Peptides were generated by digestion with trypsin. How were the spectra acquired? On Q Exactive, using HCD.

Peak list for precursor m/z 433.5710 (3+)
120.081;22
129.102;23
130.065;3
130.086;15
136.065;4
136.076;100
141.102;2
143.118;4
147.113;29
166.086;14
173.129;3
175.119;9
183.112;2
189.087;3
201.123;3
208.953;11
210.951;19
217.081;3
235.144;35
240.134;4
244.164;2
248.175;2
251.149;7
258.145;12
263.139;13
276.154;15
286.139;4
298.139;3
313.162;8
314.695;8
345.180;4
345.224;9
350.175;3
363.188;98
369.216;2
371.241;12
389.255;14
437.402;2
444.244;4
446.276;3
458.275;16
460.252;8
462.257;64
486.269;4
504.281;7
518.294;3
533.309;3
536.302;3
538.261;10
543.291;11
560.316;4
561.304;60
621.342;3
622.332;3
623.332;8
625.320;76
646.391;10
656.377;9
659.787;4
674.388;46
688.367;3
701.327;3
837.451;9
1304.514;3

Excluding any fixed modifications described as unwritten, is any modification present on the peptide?
The answer is no.

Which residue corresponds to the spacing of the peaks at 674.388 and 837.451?
The residue mass of tyrosine (Y) is 163.063, which matches the gap of 163.063.

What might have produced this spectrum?
KFLDGIYVSEK (99%)

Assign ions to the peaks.
147.11 is y1 +K, 276.15 is y2 +E, 363.19 is y3 +S, 462.26 is y4 +V, 625.32 is y5 +Y, 313.16 is y5 2+, 389.26 is b3 +KFL, 504.28 is b4 +D, 561.30 is b5 +G, 674.39 is b6 +I, 837.45 is b7 +Y, 129.10 is y1-H2O, 130.09 is y1-NH3, 258.15 is y2-H2O, 345.18 is y3-H2O, 444.24 is y4-H2O, 371.24 is b3-H2O, 486.27 is b4-H2O, 543.29 is b5-H2O, 656.38 is b6-H2O, 460.25 is b8-NH3 2+, 248.18 is a2, 533.31 is a5, 646.39 is a6, 189.09 is internal-SE-CO, 217.08 is internal-SE, 235.14 is internal-YV-CO, 263.14 is internal-YV, 286.14 is internal-LDG, 120.08 is imm(F), 136.08 is imm(Y)

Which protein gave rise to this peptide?
Large ribosomal subunit protein uL6 (Rpl9, P51410), residues 174 to 184; the same sequence is also encoded elsewhere (other genes: 1).

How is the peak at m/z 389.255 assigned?
The peak at m/z 389.255 comes from b3, that is, the first 3 residues (KFL), charge 1+.

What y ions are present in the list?
y1, y2, y3, y4 and y5.